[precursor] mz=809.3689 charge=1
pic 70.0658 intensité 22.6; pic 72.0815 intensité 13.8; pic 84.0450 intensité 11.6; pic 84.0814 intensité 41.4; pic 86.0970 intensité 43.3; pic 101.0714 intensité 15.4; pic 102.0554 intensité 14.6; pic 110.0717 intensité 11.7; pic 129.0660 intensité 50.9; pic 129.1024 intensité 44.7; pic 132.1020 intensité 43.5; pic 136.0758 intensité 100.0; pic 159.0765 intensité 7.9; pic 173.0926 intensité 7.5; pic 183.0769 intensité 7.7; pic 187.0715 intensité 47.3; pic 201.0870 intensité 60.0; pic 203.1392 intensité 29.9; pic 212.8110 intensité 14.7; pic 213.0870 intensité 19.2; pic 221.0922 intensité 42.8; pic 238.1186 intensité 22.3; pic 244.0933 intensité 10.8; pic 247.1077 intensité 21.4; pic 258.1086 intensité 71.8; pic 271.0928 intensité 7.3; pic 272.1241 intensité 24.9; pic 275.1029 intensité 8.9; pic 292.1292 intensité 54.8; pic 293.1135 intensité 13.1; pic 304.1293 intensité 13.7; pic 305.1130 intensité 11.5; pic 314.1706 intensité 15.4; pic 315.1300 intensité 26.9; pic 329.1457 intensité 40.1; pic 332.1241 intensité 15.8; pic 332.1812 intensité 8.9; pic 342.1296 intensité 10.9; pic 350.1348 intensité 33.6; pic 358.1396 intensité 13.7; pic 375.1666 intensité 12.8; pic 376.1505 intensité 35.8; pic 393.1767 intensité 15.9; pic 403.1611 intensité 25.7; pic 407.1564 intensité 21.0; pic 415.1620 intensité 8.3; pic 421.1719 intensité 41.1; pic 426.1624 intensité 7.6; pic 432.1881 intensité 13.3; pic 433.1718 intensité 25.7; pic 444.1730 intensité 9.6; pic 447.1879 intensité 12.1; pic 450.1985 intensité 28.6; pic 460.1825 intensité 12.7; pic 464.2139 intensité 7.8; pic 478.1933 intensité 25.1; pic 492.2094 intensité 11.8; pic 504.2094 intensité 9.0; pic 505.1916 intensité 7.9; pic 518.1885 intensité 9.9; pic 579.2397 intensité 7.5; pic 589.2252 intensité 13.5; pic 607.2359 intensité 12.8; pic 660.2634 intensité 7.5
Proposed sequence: GEYGAEAL
Certainty: 0.99
Share of listed intensity explained: 49%; Cleavages seen: 6 of 7; Species: Homo sapiens; Neutral mass: 808.362 Da
Matched peaks: imm. E-H2O (84.05), imm. L/I (86.10), imm. E (102.06), y1 (132.10), imm. Y (136.08), a2 (159.08), b2 (187.07), y2 (203.14), internal GAE (258.11), internal AEA (272.12), internal YGA (292.13), y3-H2O (314.17), internal GAEA (329.15), y3 (332.18), b3 (350.13), b4 (407.16), internal EYGA (421.17), a5 (450.20), b5-H2O (460.18), b5 (478.19), a6 (579.24), b6-H2O (589.23), b6 (607.24), b7-H2O (660.26)

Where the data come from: The specimen is from Homo sapiens. The sample: strain: HAP1; material: cultured cells; extract: HLA class I immunopeptides (W6/32 immunoprecipitation). A protease was not used on the sample before the peptides were measured. Acquired on Q Exactive HF with HCD.